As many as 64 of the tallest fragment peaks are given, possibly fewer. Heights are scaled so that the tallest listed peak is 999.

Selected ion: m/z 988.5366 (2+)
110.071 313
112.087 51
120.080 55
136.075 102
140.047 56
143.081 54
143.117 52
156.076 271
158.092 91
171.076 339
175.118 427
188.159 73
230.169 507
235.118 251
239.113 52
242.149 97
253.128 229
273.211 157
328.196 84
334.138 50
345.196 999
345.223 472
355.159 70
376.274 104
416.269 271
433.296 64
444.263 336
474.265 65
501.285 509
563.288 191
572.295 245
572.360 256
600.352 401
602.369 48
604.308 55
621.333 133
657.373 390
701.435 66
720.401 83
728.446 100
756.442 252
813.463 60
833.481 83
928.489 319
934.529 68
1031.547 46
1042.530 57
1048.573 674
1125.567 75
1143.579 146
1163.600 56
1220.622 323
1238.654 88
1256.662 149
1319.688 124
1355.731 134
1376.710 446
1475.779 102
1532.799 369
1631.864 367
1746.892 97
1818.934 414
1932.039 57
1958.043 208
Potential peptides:
  (+229.16)-DVGVGVGDNTLVFEGIR (confidence 99%)
Error: +0.5 ppm | Intensity explained: 69% | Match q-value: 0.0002 | Source protein: Trypsin-containing gene product B (trypsinB, A0A1T4JH32) | Position in protein: 41-57 | Protein's organism: Nematostella vectensis | Residues the ladder does not order: G15-I16
What each peak is: 175.118 = y1 +R; 345.223 = y3 +GI; 474.265 = y4 +E; 621.333 = y5 +F; 720.401 = y6 +V; 833.481 = y7 +L; 934.529 = y8 +T; 1048.573 = y9 +N; 1163.600 = y10 +D; 1220.622 = y11 +G; 1319.688 = y12 +V; 1376.710 = y13 +G; 1475.779 = y14 +V; 1532.799 = y15 +G; 345.196 = b1 +(+229.16)-D; 444.263 = b2 +V; 501.285 = b3 +G; 600.352 = b4 +V; 657.373 = b5 +G; 756.442 = b6 +V; 813.463 = b7 +G; 928.489 = b8 +D; 1042.530 = b9 +N; 1143.579 = b10 +T; 1256.662 = b11 +L; 1355.731 = b12 +V; 158.092 = y1-NH3; 328.196 = y3-NH3; 604.308 = y5-NH3; 1031.547 = y9-NH3; 1125.567 = b10-H2O; 1238.654 = b11-H2O; 416.269 = a2; 572.360 = a4; 728.446 = a6; 334.138 = internal-FEG; 112.087 = imm R-NH3; 120.080 = imm F; 230.169 = intact tag

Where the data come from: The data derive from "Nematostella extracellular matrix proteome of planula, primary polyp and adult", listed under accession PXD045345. The sample was obtained from Nematostella vectensis. Experimental condition: material: decellularized mesoglea (extracellular matrix). Protease for the digest: trypsin. The measurements were made on Q Exactive.